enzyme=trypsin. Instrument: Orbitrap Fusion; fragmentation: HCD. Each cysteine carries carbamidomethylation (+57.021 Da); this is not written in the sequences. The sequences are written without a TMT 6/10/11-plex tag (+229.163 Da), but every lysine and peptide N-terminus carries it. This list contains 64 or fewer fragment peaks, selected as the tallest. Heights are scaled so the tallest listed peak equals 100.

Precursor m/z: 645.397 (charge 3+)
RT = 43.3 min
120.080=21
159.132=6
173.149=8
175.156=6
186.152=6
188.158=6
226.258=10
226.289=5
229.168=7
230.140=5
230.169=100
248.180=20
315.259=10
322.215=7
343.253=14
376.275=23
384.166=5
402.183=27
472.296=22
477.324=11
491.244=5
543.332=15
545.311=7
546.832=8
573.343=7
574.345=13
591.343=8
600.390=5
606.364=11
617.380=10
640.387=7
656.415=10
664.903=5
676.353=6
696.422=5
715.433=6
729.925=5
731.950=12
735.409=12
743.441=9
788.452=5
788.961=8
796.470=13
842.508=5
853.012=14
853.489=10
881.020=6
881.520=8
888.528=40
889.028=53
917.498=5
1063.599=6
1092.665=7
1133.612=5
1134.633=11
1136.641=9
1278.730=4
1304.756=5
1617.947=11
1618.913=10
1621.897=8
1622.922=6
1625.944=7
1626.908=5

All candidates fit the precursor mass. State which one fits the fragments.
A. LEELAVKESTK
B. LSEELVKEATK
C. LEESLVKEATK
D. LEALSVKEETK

D
Matching b and y ions: 6 for A, 4 for B, 6 for C and 17 for D.

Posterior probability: 0.99
Annotated peaks:
mz,ion
376.275,y1
477.324,y2
606.364,y3
735.409,y4
1092.665,y5
546.832,y5(2+)
696.422,y8(2+)
731.950,y9(2+)
796.470,y10(2+)
343.253,b1
472.296,b2
543.332,b3
656.415,b4
743.441,b5
842.508,b6
600.390,b7(2+)
664.903,b8(2+)
315.259,a1
230.169,whole tag